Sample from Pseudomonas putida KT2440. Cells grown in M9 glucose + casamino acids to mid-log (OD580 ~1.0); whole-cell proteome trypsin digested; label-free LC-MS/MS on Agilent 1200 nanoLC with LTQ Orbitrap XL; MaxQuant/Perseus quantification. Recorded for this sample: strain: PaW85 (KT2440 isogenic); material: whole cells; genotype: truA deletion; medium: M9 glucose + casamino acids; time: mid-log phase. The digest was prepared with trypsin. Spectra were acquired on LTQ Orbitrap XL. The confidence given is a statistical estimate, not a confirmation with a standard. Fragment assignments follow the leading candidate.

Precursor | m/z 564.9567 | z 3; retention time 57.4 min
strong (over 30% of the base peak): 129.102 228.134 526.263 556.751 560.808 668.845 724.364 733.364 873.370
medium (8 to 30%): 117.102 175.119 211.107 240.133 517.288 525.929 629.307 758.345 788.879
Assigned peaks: y1 +R 175.119, y9²⁺ 517.288, y10²⁺ +S 560.808, y12²⁺ +TD 668.845, y13²⁺ +E 733.364, b2 +VQ 228.134, y13-H2O²⁺ 724.364, y14-NH3²⁺ 788.879, b2-NH3 211.107, b11-H2O²⁺ 629.307
Assignment: VQETDSPDKFKVSGR (confidence 90%)
Precursor error: +0.2 ppm; Share of listed intensity explained: 56%; Bond coverage: 5 of 14; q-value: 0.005; From protein: Large ribosomal subunit assembly factor BipA (typA, Q88CY5); Location: 347-361; Protein's organism: Pseudomonas putida; Measured neutral mass: 1691.848 Da; Stretches of unproven order: V1-Q2, T4-D5, P7-G14